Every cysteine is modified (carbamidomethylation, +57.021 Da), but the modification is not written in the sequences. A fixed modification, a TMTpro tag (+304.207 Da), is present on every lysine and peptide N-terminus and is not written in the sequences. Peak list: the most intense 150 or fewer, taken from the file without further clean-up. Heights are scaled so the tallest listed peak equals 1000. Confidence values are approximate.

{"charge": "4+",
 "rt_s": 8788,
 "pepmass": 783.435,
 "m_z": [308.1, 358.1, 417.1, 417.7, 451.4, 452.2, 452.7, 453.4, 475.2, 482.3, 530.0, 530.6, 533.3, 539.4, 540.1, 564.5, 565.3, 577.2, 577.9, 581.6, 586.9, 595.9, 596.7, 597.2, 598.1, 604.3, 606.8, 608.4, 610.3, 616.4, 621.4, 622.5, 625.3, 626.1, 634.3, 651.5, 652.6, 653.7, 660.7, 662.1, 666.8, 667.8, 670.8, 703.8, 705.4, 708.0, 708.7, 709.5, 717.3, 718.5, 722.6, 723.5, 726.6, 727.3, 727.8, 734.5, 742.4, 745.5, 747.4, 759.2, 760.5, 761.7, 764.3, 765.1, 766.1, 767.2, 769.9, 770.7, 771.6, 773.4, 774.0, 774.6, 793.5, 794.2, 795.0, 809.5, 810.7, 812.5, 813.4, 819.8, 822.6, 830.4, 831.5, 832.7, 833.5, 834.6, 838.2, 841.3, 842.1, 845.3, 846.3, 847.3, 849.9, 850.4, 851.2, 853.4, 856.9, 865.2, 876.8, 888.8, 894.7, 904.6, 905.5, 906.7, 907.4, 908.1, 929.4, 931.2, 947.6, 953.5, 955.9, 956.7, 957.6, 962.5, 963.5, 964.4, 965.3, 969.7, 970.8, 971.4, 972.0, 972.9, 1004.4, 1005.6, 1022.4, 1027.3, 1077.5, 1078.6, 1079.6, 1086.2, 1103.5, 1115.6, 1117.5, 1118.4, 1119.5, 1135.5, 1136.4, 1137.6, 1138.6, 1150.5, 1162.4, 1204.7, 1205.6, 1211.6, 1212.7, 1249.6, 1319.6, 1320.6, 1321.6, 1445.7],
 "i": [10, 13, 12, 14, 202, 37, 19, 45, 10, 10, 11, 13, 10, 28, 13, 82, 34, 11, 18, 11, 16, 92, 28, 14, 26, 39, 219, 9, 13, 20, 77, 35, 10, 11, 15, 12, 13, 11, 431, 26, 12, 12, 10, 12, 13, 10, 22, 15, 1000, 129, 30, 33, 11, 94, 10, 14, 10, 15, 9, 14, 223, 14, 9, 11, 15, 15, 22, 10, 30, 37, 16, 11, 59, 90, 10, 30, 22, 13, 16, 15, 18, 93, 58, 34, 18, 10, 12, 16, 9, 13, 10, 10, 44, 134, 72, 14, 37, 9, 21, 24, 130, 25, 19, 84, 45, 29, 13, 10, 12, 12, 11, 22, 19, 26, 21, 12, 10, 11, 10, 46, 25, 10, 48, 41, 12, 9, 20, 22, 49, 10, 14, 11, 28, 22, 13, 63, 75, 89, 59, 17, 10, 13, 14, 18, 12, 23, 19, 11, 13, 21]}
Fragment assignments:
451.4	y(1)
564.5	y(2)
621.4	y(3)
722.6	y(4)
809.5	y(5)
956.7	y(6)
793.5	y(12)(2+)
850.4	y(13)(2+)
906.7	y(14)(2+)
604.3	b(3)
962.5	b(7)
1077.5	b(8)
595.9	b(9)(2+)
660.7	b(10)(2+)
717.3	b(11)(2+)
452.2	y(1) 13C
565.3	y(2) 13C
622.5	y(3) 13C
Best match: GIETGAEDLEILPNGLTFFSTGLK - 90%
Mods: only the fixed ones | Calculated mass: 3129.7095 Da | Explained intensity: 41% | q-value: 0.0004 | From protein: Serum paraoxonase/arylesterase 1 (Pon1, P52430) | Organism: Mus musculus | Neutral mass: 3129.711 Da | Order not fixed by the main ion series: G1-E3, T4-E7, P13-F18

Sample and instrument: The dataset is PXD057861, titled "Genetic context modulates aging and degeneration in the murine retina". Sample origin: Mus musculus. The sample: material: retina; mixed conditions: nine mouse strains at 4, 12 and 18 months, both sexes, plus pooled carrier channel. The protease here was trypsin. MS2 spectra: CID, acquired on Orbitrap Eclipse. Fragment masses are of low resolution, good to about 0.5 m/z.